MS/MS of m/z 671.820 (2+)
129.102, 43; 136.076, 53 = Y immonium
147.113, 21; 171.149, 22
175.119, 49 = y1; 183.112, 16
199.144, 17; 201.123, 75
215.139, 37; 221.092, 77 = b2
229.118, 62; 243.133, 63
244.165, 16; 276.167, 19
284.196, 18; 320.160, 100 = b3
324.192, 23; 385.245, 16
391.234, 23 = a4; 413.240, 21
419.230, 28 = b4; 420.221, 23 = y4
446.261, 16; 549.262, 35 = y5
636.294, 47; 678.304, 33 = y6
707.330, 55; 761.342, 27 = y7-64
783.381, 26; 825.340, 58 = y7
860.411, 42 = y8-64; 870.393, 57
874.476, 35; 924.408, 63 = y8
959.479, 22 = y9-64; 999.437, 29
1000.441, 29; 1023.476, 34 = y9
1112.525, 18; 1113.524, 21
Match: YGVVVM[+15.9949]EESTGR
Probability: 99%
Modifications: oxidation on M6
Elemental formula: C56H91N15O21S
Protein's organism: Arabidopsis thaliana
Neutral mass: 1341.625 Da

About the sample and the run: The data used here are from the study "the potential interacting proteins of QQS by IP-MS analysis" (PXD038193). Material from Arabidopsis thaliana was analysed. Sample details: material: anthers; time: flower stage 12-15; genotype: wild type; extract: anti-FLAG immunoprecipitation. Cleavage enzyme: trypsin. Acquisition: HCD on LTQ.